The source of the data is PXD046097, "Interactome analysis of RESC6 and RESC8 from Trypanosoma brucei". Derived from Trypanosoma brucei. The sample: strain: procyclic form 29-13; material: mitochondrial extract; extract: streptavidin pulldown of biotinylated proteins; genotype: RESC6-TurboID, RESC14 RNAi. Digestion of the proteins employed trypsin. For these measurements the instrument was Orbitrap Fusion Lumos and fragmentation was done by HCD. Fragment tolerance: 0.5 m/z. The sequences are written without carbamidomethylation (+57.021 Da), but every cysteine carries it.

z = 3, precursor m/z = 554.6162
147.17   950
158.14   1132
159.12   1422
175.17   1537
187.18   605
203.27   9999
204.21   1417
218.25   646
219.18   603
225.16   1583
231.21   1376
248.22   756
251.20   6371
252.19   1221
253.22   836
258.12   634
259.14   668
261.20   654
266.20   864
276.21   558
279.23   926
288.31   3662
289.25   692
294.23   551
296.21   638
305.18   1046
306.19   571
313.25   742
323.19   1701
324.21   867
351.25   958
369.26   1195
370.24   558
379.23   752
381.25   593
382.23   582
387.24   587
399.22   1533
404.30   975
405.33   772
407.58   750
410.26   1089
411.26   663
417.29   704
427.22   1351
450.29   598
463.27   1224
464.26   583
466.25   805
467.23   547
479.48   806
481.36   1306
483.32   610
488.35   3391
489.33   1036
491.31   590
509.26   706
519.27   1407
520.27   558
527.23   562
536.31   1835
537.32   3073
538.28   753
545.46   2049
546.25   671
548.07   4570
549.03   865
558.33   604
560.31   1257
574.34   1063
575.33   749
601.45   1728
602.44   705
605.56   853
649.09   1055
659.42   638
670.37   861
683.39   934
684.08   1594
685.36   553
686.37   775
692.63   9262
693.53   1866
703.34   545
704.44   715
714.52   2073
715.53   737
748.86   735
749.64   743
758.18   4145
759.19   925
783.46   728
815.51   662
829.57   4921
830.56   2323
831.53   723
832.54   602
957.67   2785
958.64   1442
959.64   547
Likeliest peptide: FMSSDHKDLIAELR
Confidence in the match: high
Alternatives: none found
Modified residues: none; Chemical formula: C72H116N20O23S; Precursor error: +1.5 ppm; Matched intensity: 42%; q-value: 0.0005; Protein: Uncharacterized protein (Tb03.25B21.124, Q57XJ6); Location: 340-353; Stretches of unproven order: A11-E12
Matched peaks:
m/z 692.63: y12 2+
m/z 251.20: a2
m/z 829.57: y7
m/z 548.07: y9 2+
m/z 758.18: y13 2+
m/z 288.31: y2
m/z 488.35: y4
m/z 957.67: y8
m/z 830.56: y7 iso1
m/z 714.52: y6
m/z 601.45: y5
m/z 175.17: y1
m/z 958.64: y8 iso1
m/z 158.14: y1-NH3
m/z 649.09: y11 2+
m/z 489.33: y4 iso1
m/z 404.30: y10 3+
m/z 279.23: b2
m/z 605.56: y10 2+
m/z 479.48: y8 2+
m/z 715.53: y6 iso1
m/z 602.44: y5 iso1
m/z 261.20: b2-H2O